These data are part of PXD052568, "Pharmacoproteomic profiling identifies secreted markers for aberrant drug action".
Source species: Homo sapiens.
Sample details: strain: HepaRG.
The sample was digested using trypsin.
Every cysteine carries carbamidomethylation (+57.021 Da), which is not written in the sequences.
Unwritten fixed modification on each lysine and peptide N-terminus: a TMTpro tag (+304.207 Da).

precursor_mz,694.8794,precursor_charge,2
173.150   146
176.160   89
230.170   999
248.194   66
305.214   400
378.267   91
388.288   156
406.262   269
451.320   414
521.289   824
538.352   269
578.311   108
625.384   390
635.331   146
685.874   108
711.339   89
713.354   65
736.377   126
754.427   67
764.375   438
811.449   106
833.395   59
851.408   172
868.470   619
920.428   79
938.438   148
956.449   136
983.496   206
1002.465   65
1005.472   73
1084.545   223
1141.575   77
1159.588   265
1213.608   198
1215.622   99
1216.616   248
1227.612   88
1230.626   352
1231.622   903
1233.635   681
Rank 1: TDGGESSK
Reliability: high
Mods: only the fixed ones
Elemental formula: C45[13C]14H99N11[15N]4O22
Error: +0.2 ppm
Explained intensity: 50%
Bond coverage: 7 of 7
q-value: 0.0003
Neutral mass: 1387.744 Da
Residues the ladder does not order: none
Peak annotations:
  451.320 y1
  538.352 y2
  625.384 y3
  754.427 y4
  811.449 y5
  868.470 y6
  983.496 y7
  406.262 b1
  521.289 b2
  578.311 b3
  635.331 b4
  764.375 b5
  851.408 b6
  938.438 b7
  833.395 b6-H2O
  920.428 b7-H2O
  378.267 a1
  736.377 a5
  685.874 parent-H2O 2+
  305.214 tag ion